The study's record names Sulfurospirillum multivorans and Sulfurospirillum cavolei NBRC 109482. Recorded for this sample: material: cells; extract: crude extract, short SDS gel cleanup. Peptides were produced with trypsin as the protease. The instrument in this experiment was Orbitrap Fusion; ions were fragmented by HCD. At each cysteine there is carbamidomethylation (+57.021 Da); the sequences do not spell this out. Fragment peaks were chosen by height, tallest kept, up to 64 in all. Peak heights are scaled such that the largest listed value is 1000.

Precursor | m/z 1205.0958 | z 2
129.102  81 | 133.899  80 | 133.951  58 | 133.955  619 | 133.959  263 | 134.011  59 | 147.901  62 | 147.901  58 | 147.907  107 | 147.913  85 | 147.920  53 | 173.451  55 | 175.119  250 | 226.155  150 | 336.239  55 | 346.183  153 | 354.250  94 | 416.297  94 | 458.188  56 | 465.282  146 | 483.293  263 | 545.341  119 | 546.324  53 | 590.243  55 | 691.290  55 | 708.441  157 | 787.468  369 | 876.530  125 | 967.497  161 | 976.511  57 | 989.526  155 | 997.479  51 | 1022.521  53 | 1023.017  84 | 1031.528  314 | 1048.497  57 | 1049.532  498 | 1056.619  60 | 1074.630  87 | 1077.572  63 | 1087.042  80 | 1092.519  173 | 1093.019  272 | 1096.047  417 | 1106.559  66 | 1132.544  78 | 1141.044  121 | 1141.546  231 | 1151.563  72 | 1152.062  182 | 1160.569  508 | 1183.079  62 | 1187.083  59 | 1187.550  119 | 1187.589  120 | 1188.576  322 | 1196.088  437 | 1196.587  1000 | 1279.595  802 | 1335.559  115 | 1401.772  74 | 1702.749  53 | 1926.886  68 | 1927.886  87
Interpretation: KPKEPKPAPTPTETSETNQEEA (0.99)
Modifications: none; Chemical formula: C102H165N27O40; Mass error: +2.6 ppm; Bond coverage: 14 of 21; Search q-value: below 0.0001; Protein match: Hydrogenase-4 component A, iron-sulfur cluster containing subunit (hyfA, A0AA86ANB0); Residues: 197-218; Observed mass: 2408.177 Da
Marked peaks:
226.155 b2
336.239 b3-H2O
354.250 b3
458.188 y4-H2O
465.282 b4-H2O
483.293 b4
590.243 y5
691.290 y6
708.441 b6
876.530 b8
967.497 b18^2
1022.521 b19-H2O^2
1023.017 b19-NH3^2
1031.528 b19^2
1056.619 b10-H2O
1074.630 b10
1087.042 b20-H2O^2
1092.519 y20^2
1093.019 y20^2 isotope
1096.047 b20^2
1141.044 y21^2
1141.546 y21^2 isotope
1151.563 b21-H2O^2
1152.062 b21-NH3^2
1160.569 b21^2
1196.088 prec-H2O^2
1196.587 prec-NH3^2
1335.559 y12
1401.772 b13
1926.886 y18
1927.886 y18 isotope